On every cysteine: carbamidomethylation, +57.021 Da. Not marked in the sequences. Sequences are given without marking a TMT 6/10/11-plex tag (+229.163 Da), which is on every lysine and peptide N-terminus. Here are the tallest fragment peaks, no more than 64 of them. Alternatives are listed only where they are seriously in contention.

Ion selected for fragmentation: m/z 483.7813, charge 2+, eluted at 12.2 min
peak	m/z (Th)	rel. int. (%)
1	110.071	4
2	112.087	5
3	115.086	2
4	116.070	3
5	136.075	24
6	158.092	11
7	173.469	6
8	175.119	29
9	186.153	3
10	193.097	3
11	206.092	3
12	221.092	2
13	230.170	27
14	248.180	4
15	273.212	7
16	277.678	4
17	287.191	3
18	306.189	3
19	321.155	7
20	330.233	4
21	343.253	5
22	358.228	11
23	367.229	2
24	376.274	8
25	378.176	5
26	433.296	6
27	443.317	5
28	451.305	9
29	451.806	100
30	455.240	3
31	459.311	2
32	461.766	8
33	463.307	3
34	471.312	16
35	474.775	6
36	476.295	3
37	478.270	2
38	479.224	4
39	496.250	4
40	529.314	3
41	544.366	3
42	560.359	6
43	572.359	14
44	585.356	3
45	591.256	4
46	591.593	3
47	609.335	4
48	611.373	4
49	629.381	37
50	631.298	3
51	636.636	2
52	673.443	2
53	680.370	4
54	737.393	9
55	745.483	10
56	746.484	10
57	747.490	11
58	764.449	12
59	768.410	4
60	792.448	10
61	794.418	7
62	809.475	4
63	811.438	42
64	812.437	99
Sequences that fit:
#1 GAITGYR (prob. 0.99)
Elemental formula: C40[13C]4H72N11[15N]O12; Precursor mass error: -1.7 ppm; Protein match: Uncharacterized protein (CTHT_0074730, G0SI71); Position in protein: 123-129; Species: Chaetomium thermophilum; Measured neutral mass: 965.548 Da; Residues the ladder does not order: none
Identified fragments:
- imm(R-NH3), 112.087
- imm(Y), 136.075
- y1-NH3, 158.092
- y1, 175.119
- tag ion, 230.170
- b1, 287.191
- y2-NH3, 321.155
- a2, 330.233
- b2, 358.228
- y3-NH3, 378.176
- a3, 443.317
- b3, 471.312
- prec-H2O++, 474.775
- y4-NH3, 479.224
- y4, 496.250
- a4, 544.366
- b4, 572.359
- y5, 609.335
- b5-H2O, 611.373
- b5, 629.381
- y6, 680.370
- a6, 764.449
- b6, 792.448

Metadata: Sample origin: Thermochaetoides thermophila. The sample: strain: CGMCC 3.17990; material: mycelium; medium: CCM medium; time: 3 days growth; temperature: 30, 50 and 55 °C mixed in one TMT set; fraction: 1. Digestion enzyme: trypsin. Instrument: Q Exactive Plus; fragmentation: HCD.